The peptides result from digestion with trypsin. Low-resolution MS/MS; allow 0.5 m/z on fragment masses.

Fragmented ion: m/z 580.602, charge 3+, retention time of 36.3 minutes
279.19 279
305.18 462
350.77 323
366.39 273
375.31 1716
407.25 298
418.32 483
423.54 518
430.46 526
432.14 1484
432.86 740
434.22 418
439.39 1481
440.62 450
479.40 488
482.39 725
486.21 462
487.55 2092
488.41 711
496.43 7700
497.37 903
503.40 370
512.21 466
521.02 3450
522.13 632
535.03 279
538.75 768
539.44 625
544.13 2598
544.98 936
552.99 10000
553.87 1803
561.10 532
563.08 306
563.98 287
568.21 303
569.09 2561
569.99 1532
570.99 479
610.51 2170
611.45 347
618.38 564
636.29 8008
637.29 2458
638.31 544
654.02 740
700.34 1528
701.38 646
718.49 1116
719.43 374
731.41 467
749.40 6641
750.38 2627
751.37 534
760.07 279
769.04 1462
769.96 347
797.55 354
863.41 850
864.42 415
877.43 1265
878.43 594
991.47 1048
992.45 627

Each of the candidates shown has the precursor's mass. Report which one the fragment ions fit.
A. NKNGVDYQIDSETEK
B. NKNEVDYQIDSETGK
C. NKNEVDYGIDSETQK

B
b and y ions that find a matching peak: 2 for A, 21 for B and 11 for C.

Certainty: 0.90
Assigned peaks: 552.99 [b9++], 636.29 [y6], 496.43 [b8++], 749.40 [y7 or y13++], 521.02 [y9++], 637.29 [y6 13C], 610.51 [b10++], 375.31 [y7++], 700.34 [b6], 432.14 [b7++], 439.39 [y8++], 769.04 [b13++], 877.43 [y8], 718.49 [b12++], 991.47 [b8], 863.41 [b7], 701.38 [b6 13C], 992.45 [b8 13C], 878.43 [y8 13C], 731.41 [y7-H2O], 486.21 [b4], 305.18 [y3], 434.22 [y4], 864.42 [b7 13C], 797.55 [b14++]